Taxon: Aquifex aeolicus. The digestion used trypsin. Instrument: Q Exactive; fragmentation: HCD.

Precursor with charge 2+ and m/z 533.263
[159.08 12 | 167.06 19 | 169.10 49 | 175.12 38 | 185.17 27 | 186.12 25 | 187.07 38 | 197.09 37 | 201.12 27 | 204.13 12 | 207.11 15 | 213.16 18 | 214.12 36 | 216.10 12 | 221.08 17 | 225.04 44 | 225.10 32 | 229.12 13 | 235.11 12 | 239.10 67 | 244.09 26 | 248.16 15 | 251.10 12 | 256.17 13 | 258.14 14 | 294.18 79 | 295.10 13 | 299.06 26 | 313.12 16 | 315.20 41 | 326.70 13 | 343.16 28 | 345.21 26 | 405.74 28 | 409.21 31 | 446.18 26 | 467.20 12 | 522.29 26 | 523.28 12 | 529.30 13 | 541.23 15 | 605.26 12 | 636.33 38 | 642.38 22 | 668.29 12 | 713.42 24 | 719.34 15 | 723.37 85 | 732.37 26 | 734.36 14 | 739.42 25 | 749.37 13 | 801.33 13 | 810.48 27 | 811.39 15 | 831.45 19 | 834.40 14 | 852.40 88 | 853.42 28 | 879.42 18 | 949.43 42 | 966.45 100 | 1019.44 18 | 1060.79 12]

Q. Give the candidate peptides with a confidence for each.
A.
1) VNESNLDFK [near certain, 99%]

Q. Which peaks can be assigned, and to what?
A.
186.12	a2
197.09	b2-NH3
214.12	b2
294.18	y2
343.16	b3
409.21	y3
522.29	y4
636.33	y5
723.37	y6
834.40	y7-H2O
949.43	y8-NH3
966.45	y8

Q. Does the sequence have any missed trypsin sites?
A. Count: 0.

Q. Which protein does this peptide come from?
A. HTH tetR-type domain-containing protein (aq_321, O66658), residues 76 to 84.

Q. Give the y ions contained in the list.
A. y2, y3, y4, y5, y6 and y8.